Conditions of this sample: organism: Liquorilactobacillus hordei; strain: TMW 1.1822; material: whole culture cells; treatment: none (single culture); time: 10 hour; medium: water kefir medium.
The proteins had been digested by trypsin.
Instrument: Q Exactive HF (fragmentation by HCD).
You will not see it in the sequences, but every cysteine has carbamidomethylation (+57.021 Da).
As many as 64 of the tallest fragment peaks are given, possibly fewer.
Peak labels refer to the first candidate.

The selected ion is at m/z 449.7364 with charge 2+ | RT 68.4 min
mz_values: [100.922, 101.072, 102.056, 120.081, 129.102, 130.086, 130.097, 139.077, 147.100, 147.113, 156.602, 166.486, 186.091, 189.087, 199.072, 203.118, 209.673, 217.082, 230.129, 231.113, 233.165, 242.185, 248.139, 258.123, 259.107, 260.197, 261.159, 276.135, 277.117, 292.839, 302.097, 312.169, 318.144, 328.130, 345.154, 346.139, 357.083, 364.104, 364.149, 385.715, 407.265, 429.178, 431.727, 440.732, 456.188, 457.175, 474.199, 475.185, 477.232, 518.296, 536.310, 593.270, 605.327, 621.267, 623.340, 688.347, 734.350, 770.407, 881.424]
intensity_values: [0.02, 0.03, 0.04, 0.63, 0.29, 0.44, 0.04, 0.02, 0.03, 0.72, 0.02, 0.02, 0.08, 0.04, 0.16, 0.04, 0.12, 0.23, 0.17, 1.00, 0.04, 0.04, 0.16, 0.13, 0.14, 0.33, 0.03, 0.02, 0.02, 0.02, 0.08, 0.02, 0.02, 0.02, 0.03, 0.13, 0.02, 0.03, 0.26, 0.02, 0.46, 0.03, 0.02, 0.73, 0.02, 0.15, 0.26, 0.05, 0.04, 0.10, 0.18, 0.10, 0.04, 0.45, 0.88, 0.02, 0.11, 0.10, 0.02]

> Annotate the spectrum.
a1 at 101.072, immonium E at 102.056, immonium F at 120.081, y1-H2O at 129.102, y1-NH3 at 130.086, y1 at 147.113, int. SE-CO at 189.087, int. SE-H2O at 199.072, int. SE at 217.082, int. FL-CO at 233.165, y2-H2O at 242.185, a2 at 248.139, b2-H2O at 258.123, b2-NH3 at 259.107, y2 at 260.197, int. FL at 261.159, b2 at 276.135, int. EF at 277.117, y5 2+ at 312.169, b3-H2O at 345.154, b3-NH3 at 346.139, int. FSE at 364.149, y3 at 407.265, precursor-H2O 2+ at 440.732, b4-H2O at 474.199, b4-NH3 at 475.185, int. SEFL at 477.232, y4-H2O at 518.296, y4 at 536.310, y5-H2O at 605.327, b5-H2O at 621.267, y5 at 623.340, b6-H2O at 734.350, y6 at 770.407

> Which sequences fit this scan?
QFSEFLK 99%